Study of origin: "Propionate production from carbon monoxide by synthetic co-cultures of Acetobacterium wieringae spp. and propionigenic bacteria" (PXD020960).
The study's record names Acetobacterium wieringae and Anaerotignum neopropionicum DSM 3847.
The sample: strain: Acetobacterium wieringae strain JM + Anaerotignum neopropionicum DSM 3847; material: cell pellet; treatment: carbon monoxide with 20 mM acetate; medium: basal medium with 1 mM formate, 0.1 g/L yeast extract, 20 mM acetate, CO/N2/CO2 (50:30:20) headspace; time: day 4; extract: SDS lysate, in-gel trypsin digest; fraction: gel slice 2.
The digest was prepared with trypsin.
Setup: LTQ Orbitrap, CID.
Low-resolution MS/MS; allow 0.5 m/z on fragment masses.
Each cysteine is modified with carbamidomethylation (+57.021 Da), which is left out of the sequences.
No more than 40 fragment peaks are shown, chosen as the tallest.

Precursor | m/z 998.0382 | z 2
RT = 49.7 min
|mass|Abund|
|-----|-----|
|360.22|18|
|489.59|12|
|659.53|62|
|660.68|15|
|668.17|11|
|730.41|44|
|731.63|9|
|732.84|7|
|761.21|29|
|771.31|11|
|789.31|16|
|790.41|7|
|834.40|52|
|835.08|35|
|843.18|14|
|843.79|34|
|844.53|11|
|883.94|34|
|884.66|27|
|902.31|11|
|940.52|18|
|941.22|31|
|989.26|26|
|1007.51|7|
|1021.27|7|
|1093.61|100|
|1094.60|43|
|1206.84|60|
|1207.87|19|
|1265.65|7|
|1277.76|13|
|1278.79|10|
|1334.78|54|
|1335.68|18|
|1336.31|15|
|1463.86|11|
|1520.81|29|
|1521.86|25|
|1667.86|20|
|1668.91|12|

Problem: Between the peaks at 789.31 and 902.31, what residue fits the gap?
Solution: A difference of 113.00 is observed; it matches leucine or isoleucine (L/I), residue mass 113.08.

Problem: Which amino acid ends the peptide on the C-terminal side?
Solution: Arginine, R.

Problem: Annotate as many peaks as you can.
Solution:
mz,ion
360.22,y3
659.53,y6
730.41,y7
843.79,y8
1093.61,y10
1206.84,y11
1277.76,y12
1334.78,y13
668.17,y13^2
1463.86,y14
1520.81,y15
1667.86,y16
834.40,y16^2
883.94,y17^2
940.52,y18^2
789.31,b8
902.31,b9
1265.65,b12
771.31,b8-H2O
761.21,y15^2 or a8
989.26,precursor-H2O^2
660.68,y6 iso1
790.41,b8 iso1
1094.60,y10 iso1
1207.87,y11 iso1
1278.79,y12 iso1
1335.68,y13 iso1
1521.86,y15 iso1
1668.91,y16 iso1

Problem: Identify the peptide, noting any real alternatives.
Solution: DIVFGEGALSYLAGLEGKR 0.99

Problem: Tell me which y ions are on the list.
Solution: y3, y6, y7, y8, y10, y11, y12, y13, y14, y15, y16, y17 and y18.

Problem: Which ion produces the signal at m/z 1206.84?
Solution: It is y11 at m/z 1206.84: the last 11 residues (LSYLAGLEGKR), charge 1+.